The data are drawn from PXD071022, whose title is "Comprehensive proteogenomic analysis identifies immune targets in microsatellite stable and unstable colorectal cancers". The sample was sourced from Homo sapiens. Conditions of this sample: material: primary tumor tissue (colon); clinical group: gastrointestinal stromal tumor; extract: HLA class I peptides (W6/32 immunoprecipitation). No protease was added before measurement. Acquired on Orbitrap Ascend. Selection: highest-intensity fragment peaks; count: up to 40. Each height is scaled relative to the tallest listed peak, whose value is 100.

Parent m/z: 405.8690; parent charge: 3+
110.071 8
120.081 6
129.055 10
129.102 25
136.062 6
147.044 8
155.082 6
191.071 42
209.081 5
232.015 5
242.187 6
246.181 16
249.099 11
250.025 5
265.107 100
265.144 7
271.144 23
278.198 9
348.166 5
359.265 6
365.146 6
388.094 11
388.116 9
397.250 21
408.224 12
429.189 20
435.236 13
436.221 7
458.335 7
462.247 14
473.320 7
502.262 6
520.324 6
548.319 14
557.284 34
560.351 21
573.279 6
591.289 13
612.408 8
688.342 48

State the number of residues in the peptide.
A total of 9 residues.

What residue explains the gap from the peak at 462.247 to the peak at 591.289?
Measured gap 129.042 versus residue mass 129.043: a match to glutamate (E).

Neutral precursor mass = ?
Result 1214.585 Da; calc: (m/z − 1.00728) × 3.

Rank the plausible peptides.
YQHVPETRW - near certain, 99%

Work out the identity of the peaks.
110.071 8 imm(H)
120.081 6 unknown
129.055 10 unknown
129.102 25 unknown
136.062 6 unknown
147.044 8 unknown
155.082 6 unknown
191.071 42 unknown
209.081 5 unknown
232.015 5 unknown
242.187 6 unknown
246.181 16 unknown
249.099 11 unknown
250.025 5 unknown
265.107 100 unknown
265.144 7 unknown
271.144 23 unknown
278.198 9 unknown
348.166 5 unknown
359.265 6 unknown
365.146 6 unknown
388.094 11 unknown
388.116 9 unknown
397.250 21 unknown
408.224 12 unknown
429.189 20 b3
435.236 13 unknown
436.221 7 unknown
458.335 7 unknown
462.247 14 y3
473.320 7 unknown
502.262 6 unknown
520.324 6 unknown
548.319 14 unknown
557.284 34 unknown
560.351 21 unknown
573.279 6 y4-H2O
591.289 13 y4
612.408 8 unknown
688.342 48 y5